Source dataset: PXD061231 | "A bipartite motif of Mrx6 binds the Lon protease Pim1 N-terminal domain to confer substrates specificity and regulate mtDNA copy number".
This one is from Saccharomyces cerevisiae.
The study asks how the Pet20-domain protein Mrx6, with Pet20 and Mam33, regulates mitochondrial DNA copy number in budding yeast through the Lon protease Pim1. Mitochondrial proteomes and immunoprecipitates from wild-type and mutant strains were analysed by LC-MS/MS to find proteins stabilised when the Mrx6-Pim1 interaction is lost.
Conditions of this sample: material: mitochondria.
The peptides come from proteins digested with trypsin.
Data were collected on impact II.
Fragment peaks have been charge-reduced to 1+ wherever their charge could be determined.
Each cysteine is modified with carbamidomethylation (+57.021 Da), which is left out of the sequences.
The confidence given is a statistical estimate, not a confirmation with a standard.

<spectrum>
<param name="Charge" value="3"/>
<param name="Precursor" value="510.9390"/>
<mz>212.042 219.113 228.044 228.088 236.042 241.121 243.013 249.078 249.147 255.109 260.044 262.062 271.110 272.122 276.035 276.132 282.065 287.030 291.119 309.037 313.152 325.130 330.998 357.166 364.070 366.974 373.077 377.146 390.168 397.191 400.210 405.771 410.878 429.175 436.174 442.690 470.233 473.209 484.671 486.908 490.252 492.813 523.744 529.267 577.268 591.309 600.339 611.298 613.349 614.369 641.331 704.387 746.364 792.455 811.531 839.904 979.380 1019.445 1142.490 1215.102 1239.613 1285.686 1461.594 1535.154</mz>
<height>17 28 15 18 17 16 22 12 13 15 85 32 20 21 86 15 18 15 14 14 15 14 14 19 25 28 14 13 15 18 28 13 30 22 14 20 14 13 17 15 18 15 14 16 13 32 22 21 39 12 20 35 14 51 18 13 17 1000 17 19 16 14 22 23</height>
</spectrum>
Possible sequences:
* RAVENAWLTASNAK [toss-up, 60%]
Annotation: 529.267 y10-H2O^2; 591.309 y6; 641.331 b6; 704.387 y7